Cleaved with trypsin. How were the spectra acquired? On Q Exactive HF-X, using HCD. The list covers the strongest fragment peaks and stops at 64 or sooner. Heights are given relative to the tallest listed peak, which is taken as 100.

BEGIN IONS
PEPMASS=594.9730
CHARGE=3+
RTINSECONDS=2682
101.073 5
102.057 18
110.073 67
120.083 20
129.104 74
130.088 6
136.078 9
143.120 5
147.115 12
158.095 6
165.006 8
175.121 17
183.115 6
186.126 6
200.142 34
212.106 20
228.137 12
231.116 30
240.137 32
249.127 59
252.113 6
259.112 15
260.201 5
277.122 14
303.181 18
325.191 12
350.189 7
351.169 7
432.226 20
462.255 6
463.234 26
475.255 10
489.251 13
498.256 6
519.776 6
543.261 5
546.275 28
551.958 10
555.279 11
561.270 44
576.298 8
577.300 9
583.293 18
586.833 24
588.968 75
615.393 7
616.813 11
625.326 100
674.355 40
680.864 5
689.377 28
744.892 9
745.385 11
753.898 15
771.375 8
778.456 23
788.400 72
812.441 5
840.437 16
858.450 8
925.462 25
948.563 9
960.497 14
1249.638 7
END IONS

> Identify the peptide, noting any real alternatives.
#1 EFEKPNIHNIEEGAR (prob. 99%)

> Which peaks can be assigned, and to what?
y11(2+) = 625.33, prec-18(3+) = 588.97, y7 = 788.40, imm. H = 110.07, a2 = 249.13, y5 = 561.27, y6 = 674.36, internal NI-28 = 200.14, b9-18(2+) = 546.28, y12(2+) = 689.38, y8(2+) = 463.23, y8 = 925.46, imm. F = 120.08, internal PN = 212.11, y4 = 432.23, a1 = 102.06, y3 = 303.18, y1 = 175.12, b7-18 = 840.44, b2-18 = 259.11, y13(2+) = 753.90, b2 = 277.12, b8-18(2+) = 489.25, internal PNI = 325.19, internal NI = 228.14, b9(2+) = 555.28, y11-17(2+) = 616.81, y13-17(2+) = 745.39, y14(3+) = 551.96, y13-18(2+) = 744.89, internal PNIHN = 576.30, b7 = 858.45, y7-17 = 771.38, y11 = 1249.64, b8(2+) = 498.26, y9(2+) = 519.78, internal PNIH = 462.26, internal HN = 252.11, y1-17 = 158.10, y5-18 = 543.26, y12-17(2+) = 680.86